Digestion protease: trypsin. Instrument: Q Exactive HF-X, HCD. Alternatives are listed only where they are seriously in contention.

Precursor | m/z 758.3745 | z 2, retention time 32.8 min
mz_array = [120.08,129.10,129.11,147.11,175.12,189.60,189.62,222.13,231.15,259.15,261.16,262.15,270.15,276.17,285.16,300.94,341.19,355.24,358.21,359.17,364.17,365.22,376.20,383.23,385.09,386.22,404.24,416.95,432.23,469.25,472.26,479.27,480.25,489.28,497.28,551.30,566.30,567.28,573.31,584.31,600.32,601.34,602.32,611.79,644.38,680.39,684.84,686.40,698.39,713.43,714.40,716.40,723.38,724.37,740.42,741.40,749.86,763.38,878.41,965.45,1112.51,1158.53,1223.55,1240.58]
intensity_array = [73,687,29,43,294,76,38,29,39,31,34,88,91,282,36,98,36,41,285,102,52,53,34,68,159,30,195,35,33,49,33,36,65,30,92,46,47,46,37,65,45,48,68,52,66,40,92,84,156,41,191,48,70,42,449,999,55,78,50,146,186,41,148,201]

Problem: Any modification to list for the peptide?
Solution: No, none.

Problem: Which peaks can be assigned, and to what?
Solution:
147.11: y1 +K
261.16: y2 +N
358.21: y3 +P
600.32: y5 +NQ
763.38: y6 +Y
878.41: y7 +D
965.45: y8 +S
1112.51: y9 +F
1240.58: y10 +Q
684.84: y11²⁺ +K
276.17: b2 +FK
404.24: b3 +Q
551.30: b4 +F
1158.53: b9
129.10: y1-H2O
341.19: y3-NH3
469.25: y4-NH3
1223.55: y10-NH3
611.79: y10-H2O²⁺
259.15: b2-NH3
386.22: b3-H2O
749.86: precursor-NH3²⁺
120.08: F immonium

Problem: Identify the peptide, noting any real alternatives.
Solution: FKQFSDYNQPNK
How sure: firm, 99%
Other candidates: none found

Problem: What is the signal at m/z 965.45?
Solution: The ion y8 accounts for m/z 965.45: the last 8 residues (SDYNQPNK), charge 1+.

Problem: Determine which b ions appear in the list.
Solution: b2, b3, b4 and b9.

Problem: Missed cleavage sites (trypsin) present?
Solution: 1, C-terminal to K2.